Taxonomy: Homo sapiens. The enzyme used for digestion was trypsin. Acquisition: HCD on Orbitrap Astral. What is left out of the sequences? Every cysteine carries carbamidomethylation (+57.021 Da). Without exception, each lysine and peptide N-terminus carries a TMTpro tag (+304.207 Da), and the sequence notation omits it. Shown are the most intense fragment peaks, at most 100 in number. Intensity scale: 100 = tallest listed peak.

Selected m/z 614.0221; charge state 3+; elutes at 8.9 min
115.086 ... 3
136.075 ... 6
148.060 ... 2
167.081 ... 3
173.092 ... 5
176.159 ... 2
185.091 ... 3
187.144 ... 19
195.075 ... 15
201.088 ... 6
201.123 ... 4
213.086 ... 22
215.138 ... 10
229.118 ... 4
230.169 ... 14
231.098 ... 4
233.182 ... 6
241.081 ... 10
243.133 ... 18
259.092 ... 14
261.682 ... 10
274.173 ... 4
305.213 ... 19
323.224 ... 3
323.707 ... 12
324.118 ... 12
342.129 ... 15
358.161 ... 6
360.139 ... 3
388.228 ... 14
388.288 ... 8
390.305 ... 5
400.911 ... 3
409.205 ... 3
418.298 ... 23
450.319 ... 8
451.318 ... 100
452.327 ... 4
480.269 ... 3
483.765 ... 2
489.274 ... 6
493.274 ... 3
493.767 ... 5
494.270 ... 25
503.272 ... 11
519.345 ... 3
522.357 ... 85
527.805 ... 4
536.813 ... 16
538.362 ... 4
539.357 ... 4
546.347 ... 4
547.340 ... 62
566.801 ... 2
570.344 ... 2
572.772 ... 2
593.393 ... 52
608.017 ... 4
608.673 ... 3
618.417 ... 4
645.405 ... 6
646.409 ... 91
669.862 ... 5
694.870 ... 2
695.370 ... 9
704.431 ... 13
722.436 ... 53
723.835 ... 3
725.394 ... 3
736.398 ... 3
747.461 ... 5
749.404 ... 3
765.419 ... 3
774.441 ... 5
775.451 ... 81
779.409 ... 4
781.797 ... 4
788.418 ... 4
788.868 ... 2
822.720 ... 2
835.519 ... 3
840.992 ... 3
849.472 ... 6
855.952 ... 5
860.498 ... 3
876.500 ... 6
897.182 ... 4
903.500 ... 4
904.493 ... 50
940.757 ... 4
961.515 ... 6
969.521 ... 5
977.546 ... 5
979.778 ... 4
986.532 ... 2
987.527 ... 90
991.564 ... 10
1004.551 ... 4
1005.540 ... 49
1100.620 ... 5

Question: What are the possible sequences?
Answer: IEVEETIEAAK
ID confidence: 99%

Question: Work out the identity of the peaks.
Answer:
451.318 → y1 +K
522.357 → y2 +A
261.682 → y2^2+
593.393 → y3 +A
722.436 → y4 +E
835.519 → y5 +I
418.298 → b1 +I
547.340 → b2 +E
646.409 → b3 +V
775.451 → b4 +E
904.493 → b5 +E
1005.540 → b6 +T
704.431 → y4-H2O
987.527 → b6-H2O
1100.620 → b7-H2O
390.305 → a1
519.345 → a2
618.417 → a3
747.461 → a4
876.500 → a5
977.546 → a6
608.017 → precursor-H2O^3+
173.092 → int. EA-CO
187.144 → int. TI-CO
201.088 → int. EA
201.123 → int. EV-CO
213.086 → int. ET-H2O
215.138 → int. TI
229.118 → int. EV
231.098 → int. ET
241.081 → int. EE-H2O
243.133 → int. IE
259.092 → int. EE
342.129 → int. EET-H2O
358.161 → int. EVE
360.139 → int. EET
305.213 → tag ion

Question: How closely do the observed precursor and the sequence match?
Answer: Using the theoretical m/z of 614.0235, one obtains an error of -2.3 ppm.

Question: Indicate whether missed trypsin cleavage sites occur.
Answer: None present.